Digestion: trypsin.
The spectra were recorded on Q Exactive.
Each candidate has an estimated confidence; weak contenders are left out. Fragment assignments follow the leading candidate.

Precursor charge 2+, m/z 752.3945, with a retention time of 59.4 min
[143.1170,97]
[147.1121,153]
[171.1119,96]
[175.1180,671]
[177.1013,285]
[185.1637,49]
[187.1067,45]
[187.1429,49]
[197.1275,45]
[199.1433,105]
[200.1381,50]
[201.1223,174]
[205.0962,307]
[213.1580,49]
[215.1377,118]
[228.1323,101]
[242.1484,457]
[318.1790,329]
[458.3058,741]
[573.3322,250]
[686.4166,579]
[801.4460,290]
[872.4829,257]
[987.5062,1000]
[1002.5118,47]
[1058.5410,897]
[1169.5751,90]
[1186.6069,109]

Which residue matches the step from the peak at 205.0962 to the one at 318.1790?
Gap 113.0828: leucine or isoleucine (L/I), residue mass 113.0841.

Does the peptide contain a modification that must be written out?
No reportable modification.

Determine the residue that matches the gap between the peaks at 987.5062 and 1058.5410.
The separation is 71.0348, consistent with alanine (A) at residue mass 71.0371.

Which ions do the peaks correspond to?
mz,ion
175.12,y1
177.10,a2
185.16,int LV-CO
205.10,b2
213.16,int LV
242.15,int LQ
318.18,b3
458.31,y4
573.33,y5
686.42,y6
801.45,y7
872.48,y8
987.51,y9
1058.54,y10
1169.58,y11-NH3
1186.61,y11

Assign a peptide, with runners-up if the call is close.
GFLQADADLDALVR
P(correct): 0.99
Close rivals: none close

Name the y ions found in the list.
y1, y4, y5, y6, y7, y8, y9, y10 and y11.

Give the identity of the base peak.
Assignment for m/z 987.5062: y9, i.e. the last 9 residues (DADLDALVR), charge 1+.